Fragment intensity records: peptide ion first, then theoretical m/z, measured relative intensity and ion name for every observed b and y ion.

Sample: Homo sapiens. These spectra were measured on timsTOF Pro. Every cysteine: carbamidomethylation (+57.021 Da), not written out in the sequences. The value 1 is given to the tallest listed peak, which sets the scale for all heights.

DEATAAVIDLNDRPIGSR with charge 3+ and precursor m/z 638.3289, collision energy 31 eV
245.077 (0.61) = b2+;
316.114 (0.23) = b3+;
417.162 (0.19) = b4+;
432.257 (0.22) = y4+;
457.744 (0.29) = y8++;
488.199 (0.31) = b5+;
514.286 (0.32) = y9++;
529.309 (0.24) = y5+;
559.236 (0.36) = b6+;
571.799 (0.58) = y10++;
628.341 (0.49) = y11++;
677.875 (0.80) = y12++;
685.410 (0.23) = y6+;
713.394 (0.48) = y13++;
748.913 (1.00) = y14++;
771.388 (0.06) = b8+;
799.436 (0.40) = y15++;
800.437 (0.17) = y7+;
834.955 (0.51) = y16++;
899.476 (0.12) = y17++;
914.480 (0.13) = y8+;
1142.591 (0.10) = y10+

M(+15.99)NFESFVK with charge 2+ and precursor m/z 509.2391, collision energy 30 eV
246.181 (0.66) = y2+;
262.086 (0.25) = b2+;
393.250 (1.00) = y3+;
480.282 (0.28) = y4+;
609.324 (0.53) = y5+;
625.229 (0.45) = b5+;
756.393 (0.61) = y6+;
870.436 (0.50) = y7+

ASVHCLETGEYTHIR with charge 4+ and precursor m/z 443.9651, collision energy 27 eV
263.658 (0.37) = y4++;
288.203 (0.70) = y2+;
395.204 (0.47) = b4+;
399.184 (0.30) = b7++;
425.262 (0.79) = y3+;
438.222 (0.39) = y7++;
488.746 (0.24) = y8++;
526.310 (0.72) = y4+;
555.234 (0.46) = b5+;
609.809 (0.41) = y10++;
668.318 (0.06) = b6+;
689.373 (1.00) = y5+;
743.325 (0.06) = b13++;
797.361 (0.06) = b7+;
818.416 (0.05) = y6+;
851.404 (0.21) = y14++;
875.437 (0.45) = y7+;
976.485 (0.25) = y8+;
1105.527 (0.24) = y9+

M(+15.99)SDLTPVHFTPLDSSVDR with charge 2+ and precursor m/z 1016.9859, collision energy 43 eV
350.102 (0.93) = b3+;
389.214 (0.77) = y3+;
476.246 (0.17) = y4+;
563.278 (0.33) = y5+;
564.233 (1.00) = b5+;
678.305 (0.79) = y6+;
760.355 (1.00) = b7+;
888.442 (0.57) = y8+;
897.413 (0.76) = b8+;
989.490 (0.56) = y9+;
1044.482 (0.14) = b9+;
1136.558 (0.21) = y10+;
1273.617 (0.39) = y11+;
1470.693 (0.14) = b13+

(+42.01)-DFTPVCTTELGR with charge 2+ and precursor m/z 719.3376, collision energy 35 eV
305.113 (0.80) = b2+;
406.161 (0.48) = b3+;
474.267 (0.26) = y4+;
575.315 (0.44) = y5+;
602.282 (0.47) = b5+;
676.362 (0.63) = y6+;
836.393 (0.41) = y7+;
935.461 (0.20) = y8+;
1032.514 (1.00) = y9+;
1133.562 (0.35) = y10+